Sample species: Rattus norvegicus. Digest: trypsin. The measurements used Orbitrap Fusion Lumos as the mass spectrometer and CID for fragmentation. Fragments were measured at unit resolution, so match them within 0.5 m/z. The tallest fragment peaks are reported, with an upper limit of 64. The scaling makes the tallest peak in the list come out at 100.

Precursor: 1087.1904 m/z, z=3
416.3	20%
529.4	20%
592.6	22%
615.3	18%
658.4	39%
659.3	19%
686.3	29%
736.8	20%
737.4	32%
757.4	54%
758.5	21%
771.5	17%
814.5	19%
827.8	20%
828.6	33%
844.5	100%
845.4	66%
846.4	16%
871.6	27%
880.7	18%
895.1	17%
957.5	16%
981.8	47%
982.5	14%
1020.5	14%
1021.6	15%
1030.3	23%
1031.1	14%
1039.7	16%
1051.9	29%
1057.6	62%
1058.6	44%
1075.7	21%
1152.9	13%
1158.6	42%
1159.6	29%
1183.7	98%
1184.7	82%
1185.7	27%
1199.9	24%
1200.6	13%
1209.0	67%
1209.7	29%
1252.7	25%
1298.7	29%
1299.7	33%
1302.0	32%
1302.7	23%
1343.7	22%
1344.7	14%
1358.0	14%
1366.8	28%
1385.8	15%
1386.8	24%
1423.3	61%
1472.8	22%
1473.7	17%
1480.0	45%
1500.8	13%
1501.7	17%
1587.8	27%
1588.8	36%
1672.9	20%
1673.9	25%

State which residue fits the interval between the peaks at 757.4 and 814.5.
Delta = 57.1; match: glycine (G) (residue mass 57.0).

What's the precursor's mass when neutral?
3258.549 Da, where the mass equals 3 times (m/z − 1.00728).

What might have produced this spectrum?
(tmt)-QAGEAAGGWTGQESLSDSDPEIWELLQR
Assignment confidence: 0.99
Other contenders: n/a

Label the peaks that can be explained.
y3 (416.3) | y4 (529.4) | y9(2+) (592.6) | b4 (615.3) | y5 (658.4) | y5 13C (659.3) | b5 (686.3) | b6 (757.4) | b6 13C (758.5) | b14-18(2+) (771.5) | b7 (814.5) | y6 (844.5) | y6 13C (845.4) | b16-18(2+) or b8 (871.6) | b16(2+) (880.7) | y7 (957.5) | b18(2+) (981.8) | y18(2+) (1051.9) | b9 (1057.6) | b9 13C (1058.6) | b10 (1158.6) | b10 13C (1159.6) | y9 (1183.7) | y9 13C (1184.7) | b22(2+) (1209.0) | y10 (1298.7) | b23(2+) (1302.0) | b12 (1343.7) | b12 13C (1344.7) | y11 (1385.8) | b13 (1472.8) | b13 13C (1473.7) | y12 (1500.8) | y13 (1587.8) | b15 (1672.9) | b15 13C (1673.9)